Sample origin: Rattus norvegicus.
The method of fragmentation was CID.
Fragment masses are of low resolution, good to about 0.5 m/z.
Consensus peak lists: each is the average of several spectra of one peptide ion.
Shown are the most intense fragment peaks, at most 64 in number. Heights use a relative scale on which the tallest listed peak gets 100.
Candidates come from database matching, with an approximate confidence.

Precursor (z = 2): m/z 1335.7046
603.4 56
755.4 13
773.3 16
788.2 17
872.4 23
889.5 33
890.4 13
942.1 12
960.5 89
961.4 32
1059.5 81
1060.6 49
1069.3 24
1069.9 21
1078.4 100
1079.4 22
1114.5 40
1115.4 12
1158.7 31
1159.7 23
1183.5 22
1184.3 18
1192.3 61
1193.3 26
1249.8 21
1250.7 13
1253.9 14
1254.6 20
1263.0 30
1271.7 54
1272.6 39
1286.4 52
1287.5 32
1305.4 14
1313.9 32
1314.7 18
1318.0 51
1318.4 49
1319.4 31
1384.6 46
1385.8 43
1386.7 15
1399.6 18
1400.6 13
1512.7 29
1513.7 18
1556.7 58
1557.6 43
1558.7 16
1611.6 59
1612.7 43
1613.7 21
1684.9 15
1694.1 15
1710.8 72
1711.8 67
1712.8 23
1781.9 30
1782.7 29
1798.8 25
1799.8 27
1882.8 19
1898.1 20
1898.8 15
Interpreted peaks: 1078.4 is y20 2+, 960.5 is y9, 1059.5 is y10, 1710.8 is b16, 1711.8 is b16 isotope, 1192.3 is y22 2+, 1611.6 is b15, 1556.7 is y15, 603.4 is y5, 1271.7 is y12, 1286.4 is b12, 1060.6 is y10 isotope, 1384.6 is y13, 1612.7 is b15 isotope, 1557.6 is y15 isotope, 1114.5 is b10, 1272.6 is y12 isotope, 889.5 is y8, 1287.5 is b12 isotope, 961.4 is y9 isotope, 1158.7 is y11, 1781.9 is b17, 1512.7 is b14, 1799.8 is y17 isotope, 1798.8 is y17, 872.4 is b8, 1159.7 is y11 isotope, 1249.8 is y23 2+, 1898.1 is y18, 1254.6 is y12-NH3, 1882.8 is b18, 1513.7 is b14 isotope, 1399.6 is b13, 788.2 is y7, 773.3 is b7, 1684.9 is y16, 755.4 is b7-H2O, 1400.6 is b13 isotope, 890.4 is y8 isotope, 1115.4 is b10 isotope, 942.1 is b18 2+
Proposed sequence: TADLDKEVNKGDILVVATGQPEMVK (99%)
Molecular formula: C115H196N30O40S
Monoisotopic mass: 2669.3946 Da
Backbone bonds with an ion: 15 of 24
Protein match: C-1-tetrahydrofolate synthase, cytoplasmic (Mthfd1, P27653)
Species: Rattus norvegicus
Stretches of unproven order: T1-A2, L4-D5, K6-E7, G11-D12, G19-Q20, P21-K25